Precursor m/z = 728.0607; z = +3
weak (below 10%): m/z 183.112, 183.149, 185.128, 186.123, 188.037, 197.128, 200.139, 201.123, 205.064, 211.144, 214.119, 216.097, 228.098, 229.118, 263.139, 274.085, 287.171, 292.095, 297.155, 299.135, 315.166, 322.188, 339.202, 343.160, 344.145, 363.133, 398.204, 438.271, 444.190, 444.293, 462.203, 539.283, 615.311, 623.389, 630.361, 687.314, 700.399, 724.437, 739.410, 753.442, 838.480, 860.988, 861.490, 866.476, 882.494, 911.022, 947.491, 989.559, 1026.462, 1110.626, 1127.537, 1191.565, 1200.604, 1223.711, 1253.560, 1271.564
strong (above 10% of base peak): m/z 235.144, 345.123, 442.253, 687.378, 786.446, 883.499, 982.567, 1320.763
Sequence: GM(+15.99)SAVNTGKPIQVPVGGEVLGR
Assignment confidence: firm, 99%
Runners-up: nothing close
Modifications: oxidation on M2
Theoretical neutral mass: 2181.1576 Da
Precursor error: +1.2 ppm
Matched intensity: 77%
Bonds covered: 15 of 21
From protein: ATP synthase subunit beta 2 (atpD2, Q8KAC9)
Position in protein: 67-88
Order taken from the database: G1-M2, N6-T7, G8-K9, V19-R22
Ions assigned:
183.149: internal PI-CO
186.123: internal GK
197.128: internal VP
201.123: internal EV-CO
205.064: b2
211.144: internal PI
214.119: internal VN
216.097: internal NT
228.098: b3-CH4SO
229.118: internal EV
274.085: b3-H2O
287.171: y5++
292.095: b3
297.155: internal VNT-H2O
299.135: b4-CH4SO
315.166: internal VNT
339.202: internal PIQ
343.160: internal VGGE
345.123: b4-H2O
363.133: b4
398.204: b5-CH4SO
438.271: internal PIQV
442.253: y9++
444.190: b5-H2O
444.293: y4
462.203: b5
539.283: internal PVGGEV
630.361: y6
687.378: y7
753.442: y15++
786.446: y8
860.988: y17++
861.490: y17++ M+1
866.476: y9-NH3
883.499: y9
982.567: y10
989.559: y20++
1110.626: y11
1200.604: b12
1223.711: y12
1320.763: y13

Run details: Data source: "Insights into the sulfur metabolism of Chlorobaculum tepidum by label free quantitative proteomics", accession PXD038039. Source species: Chlorobaculum tepidum TLS. Sample details: material: whole cell lysate; time: 40 hours post incubation. The protein sample was treated with trypsin for digestion. Note that fragmentation was by HCD.